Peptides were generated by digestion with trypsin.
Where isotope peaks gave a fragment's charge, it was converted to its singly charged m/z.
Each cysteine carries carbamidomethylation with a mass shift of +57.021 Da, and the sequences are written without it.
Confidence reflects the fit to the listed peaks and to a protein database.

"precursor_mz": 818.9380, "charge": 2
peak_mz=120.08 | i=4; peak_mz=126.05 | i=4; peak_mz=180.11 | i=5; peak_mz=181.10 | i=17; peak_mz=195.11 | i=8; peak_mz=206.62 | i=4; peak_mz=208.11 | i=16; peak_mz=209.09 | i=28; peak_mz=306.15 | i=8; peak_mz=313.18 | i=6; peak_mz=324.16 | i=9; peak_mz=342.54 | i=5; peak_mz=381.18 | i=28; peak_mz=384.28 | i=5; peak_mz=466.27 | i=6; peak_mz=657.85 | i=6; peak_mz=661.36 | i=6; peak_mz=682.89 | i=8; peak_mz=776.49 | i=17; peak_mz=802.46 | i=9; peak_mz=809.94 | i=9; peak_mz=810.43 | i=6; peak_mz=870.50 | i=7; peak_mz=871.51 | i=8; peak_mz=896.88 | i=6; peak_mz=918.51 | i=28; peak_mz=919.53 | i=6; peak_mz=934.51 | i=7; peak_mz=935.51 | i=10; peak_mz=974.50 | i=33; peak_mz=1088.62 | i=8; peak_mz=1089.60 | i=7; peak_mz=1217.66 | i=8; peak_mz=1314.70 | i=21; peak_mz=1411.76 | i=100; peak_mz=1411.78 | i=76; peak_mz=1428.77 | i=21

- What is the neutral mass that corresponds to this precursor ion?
  1635.861 Da, the result of (m/z minus 1.00728) times 2.

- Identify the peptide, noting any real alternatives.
  QPPPEGLGSLIEMLR
Confidence in the match: confident, 99%

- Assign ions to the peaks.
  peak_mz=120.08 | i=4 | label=?; peak_mz=126.05 | i=4 | label=?; peak_mz=180.11 | i=5 | label=?; peak_mz=181.10 | i=17 | label=?; peak_mz=195.11 | i=8 | label=int. PP; peak_mz=206.62 | i=4 | label=?; peak_mz=208.11 | i=16 | label=b2-H2O; peak_mz=209.09 | i=28 | label=b2-NH3; peak_mz=306.15 | i=8 | label=b3-NH3; peak_mz=313.18 | i=6 | label=?; peak_mz=324.16 | i=9 | label=int. PPE; peak_mz=342.54 | i=5 | label=?; peak_mz=381.18 | i=28 | label=int. PPEG; peak_mz=384.28 | i=5 | label=?; peak_mz=466.27 | i=6 | label=?; peak_mz=657.85 | i=6 | label=y12++; peak_mz=661.36 | i=6 | label=y5; peak_mz=682.89 | i=8 | label=?; peak_mz=776.49 | i=17 | label=?; peak_mz=802.46 | i=9 | label=?; peak_mz=809.94 | i=9 | label=p-H2O++; peak_mz=810.43 | i=6 | label=p-NH3++; peak_mz=870.50 | i=7 | label=?; peak_mz=871.51 | i=8 | label=?; peak_mz=896.88 | i=6 | label=?; peak_mz=918.51 | i=28 | label=y8; peak_mz=919.53 | i=6 | label=?; peak_mz=934.51 | i=7 | label=?; peak_mz=935.51 | i=10 | label=?; peak_mz=974.50 | i=33 | label=?; peak_mz=1088.62 | i=8 | label=y10; peak_mz=1089.60 | i=7 | label=b11; peak_mz=1217.66 | i=8 | label=y11; peak_mz=1314.70 | i=21 | label=y12; peak_mz=1411.76 | i=100 | label=y13; peak_mz=1411.78 | i=76 | label=?; peak_mz=1428.77 | i=21 | label=?

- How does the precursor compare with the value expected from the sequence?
  The m/z calculates to 818.9400, so the error is -2.4 ppm.

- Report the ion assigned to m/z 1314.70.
  m/z: 1314.70 | Ion: y12 | Description: the last 12 residues (PEGLGSLIEMLR), charge 1+

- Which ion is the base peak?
  m/z 1411.76 is due to y13, that is, the last 13 residues (PPEGLGSLIEMLR), charge 1+.